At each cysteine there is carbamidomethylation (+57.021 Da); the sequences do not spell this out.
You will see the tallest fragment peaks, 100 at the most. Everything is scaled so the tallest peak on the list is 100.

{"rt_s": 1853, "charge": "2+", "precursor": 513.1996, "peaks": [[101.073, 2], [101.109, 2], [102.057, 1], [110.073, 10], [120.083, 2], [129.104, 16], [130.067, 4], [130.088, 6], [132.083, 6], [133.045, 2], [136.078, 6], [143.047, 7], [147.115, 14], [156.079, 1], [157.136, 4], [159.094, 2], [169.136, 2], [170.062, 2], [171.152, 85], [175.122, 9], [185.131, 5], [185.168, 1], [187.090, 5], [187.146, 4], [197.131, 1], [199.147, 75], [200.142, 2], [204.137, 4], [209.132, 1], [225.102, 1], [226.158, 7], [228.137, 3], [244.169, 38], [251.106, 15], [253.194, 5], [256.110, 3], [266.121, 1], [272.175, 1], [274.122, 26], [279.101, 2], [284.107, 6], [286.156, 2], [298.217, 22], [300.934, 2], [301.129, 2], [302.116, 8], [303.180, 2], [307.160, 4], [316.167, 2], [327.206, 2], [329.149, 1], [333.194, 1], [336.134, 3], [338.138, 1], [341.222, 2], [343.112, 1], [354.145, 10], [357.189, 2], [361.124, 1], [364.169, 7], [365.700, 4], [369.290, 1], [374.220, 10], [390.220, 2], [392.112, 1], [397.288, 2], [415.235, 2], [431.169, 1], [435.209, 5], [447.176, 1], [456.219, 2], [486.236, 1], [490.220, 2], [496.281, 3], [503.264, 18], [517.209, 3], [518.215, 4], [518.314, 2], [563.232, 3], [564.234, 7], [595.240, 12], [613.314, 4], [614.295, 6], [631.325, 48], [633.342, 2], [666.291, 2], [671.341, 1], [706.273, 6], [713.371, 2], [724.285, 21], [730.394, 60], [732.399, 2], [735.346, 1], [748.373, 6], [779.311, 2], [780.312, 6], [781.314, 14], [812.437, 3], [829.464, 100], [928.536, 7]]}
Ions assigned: 147.115 [y1 +K], 204.137 [y2 +G], 364.169 [y3 +C], 435.209 [y4 +A], 595.240 [y5 +C], 724.285 [y6 +E], 302.116 [b2 +DW], 129.104 [y1-18], 130.088 [y1-17], 706.273 [y6-18], 447.176 [y7-17(2+)], 284.107 [b2-18], 274.122 [a2], 101.109 [Imm-K], 102.057 [Imm-E], 133.045 [Imm-C(cam)], 159.094 [Imm-W]
Likeliest peptide: DWECACGK
Probability: 90%
Mods: only the fixed ones
Intensity explained: 17%
Backbone bonds with an ion: 6 of 7
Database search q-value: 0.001
Measured neutral mass: 1024.385 Da
Order not fixed by the main ion series: D1-W2
Probably co-isolated: DYDDKGWK (2+, m/z 513.74): 279.101 [b2], 333.194 [y2], 390.220 [y3], 518.314 [y4], 633.342 [y5], 748.373 [y6]

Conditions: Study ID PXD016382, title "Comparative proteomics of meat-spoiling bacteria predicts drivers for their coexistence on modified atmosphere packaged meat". Conditions of this sample: material: bacterial cells; medium: meat simulation medium; time: exponential growth phase. The protease used was trypsin. Tandem mass spectra were obtained on Q Exactive HF-X by means of HCD fragmentation.